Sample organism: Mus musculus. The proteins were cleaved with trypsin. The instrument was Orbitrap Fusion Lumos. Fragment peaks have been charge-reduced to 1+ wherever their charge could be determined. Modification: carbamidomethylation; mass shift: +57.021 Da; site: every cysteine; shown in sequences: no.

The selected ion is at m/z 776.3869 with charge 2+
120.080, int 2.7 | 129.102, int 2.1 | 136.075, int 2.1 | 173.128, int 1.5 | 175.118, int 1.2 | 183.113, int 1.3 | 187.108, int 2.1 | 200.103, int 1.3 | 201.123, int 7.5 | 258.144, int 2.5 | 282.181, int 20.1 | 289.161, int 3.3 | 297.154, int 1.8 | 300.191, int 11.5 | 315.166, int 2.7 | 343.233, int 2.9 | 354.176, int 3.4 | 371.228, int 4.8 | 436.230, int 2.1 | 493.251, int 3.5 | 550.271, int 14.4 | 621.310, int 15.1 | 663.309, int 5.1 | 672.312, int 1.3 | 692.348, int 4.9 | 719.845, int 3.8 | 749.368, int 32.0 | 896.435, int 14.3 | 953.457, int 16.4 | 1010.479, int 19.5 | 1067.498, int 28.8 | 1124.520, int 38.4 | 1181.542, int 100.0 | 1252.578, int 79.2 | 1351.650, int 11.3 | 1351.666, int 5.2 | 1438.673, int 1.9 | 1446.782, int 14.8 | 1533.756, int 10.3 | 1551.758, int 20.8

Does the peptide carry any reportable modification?
No reportable modification.

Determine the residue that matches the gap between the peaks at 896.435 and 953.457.
Taking the difference yields 57.022, in agreement with glycine (G), residue mass 57.021.

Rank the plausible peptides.
ISVAGGGGGFGAAGGFGGR - near certain, 99%

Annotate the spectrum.
immonium F (120.080), a2 (173.128), y1 (175.118), b2-H2O (183.113), SV internal (187.108), GAA internal (200.103), b2 (201.123), SVA internal (258.144), b3-H2O (282.181), y3 (289.161), b3 (300.191), SVAG internal (315.166), a4 (343.233), b4 (371.228), y4 (436.230), y5 (493.251), y6 (550.271), y7 (621.310), y8 (692.348), y18(2+) (719.845), y9 (749.368), y10 (896.435), y11 (953.457), y12 (1010.479), y13 (1067.498), y14 (1124.520), y15 (1181.542), y16 (1252.578), y17 (1351.650), y18 (1438.673), parent (1551.758)

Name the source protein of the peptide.
Keratin, type II cytoskeletal 2 epidermal (KRT2, P35908, Homo sapiens), residues 74 to 92.

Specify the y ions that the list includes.
y1, y3, y4, y5, y6, y7, y8, y9, y10, y11, y12, y13, y14, y15, y16, y17 and y18.

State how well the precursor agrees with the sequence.
Referenced to the computed m/z of 776.3868, the error is +0.2 ppm.